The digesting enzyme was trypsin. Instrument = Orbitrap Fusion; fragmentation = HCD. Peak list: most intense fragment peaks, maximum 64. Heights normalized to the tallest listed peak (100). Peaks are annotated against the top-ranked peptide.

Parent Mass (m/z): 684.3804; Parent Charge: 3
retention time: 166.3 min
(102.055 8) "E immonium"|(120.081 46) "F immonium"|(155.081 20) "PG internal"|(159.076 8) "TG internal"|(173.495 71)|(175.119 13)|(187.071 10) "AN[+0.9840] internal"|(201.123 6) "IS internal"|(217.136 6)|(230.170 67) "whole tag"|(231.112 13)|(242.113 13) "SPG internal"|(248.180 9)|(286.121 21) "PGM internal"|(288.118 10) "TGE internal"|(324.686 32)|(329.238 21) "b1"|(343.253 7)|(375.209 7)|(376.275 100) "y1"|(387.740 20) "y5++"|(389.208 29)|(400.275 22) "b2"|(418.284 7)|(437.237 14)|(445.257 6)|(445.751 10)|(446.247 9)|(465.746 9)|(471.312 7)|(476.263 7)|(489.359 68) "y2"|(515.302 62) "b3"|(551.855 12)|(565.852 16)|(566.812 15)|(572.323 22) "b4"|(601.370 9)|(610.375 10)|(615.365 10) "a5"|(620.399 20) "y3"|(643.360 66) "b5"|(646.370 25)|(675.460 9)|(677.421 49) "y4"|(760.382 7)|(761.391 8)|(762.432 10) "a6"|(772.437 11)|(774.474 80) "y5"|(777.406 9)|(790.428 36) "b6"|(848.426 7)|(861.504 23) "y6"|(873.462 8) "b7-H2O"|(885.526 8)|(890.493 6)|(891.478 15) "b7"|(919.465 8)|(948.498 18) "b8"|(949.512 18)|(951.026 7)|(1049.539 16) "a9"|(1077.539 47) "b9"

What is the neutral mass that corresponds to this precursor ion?
2050.119 Da, from (m/z − 1.00728) × 3.

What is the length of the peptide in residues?
The peptide has 16 residues.

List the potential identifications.
* [+229.1629]-VAN[+0.9840]GAFTGEISPGMIK[+229.1629] (0.99)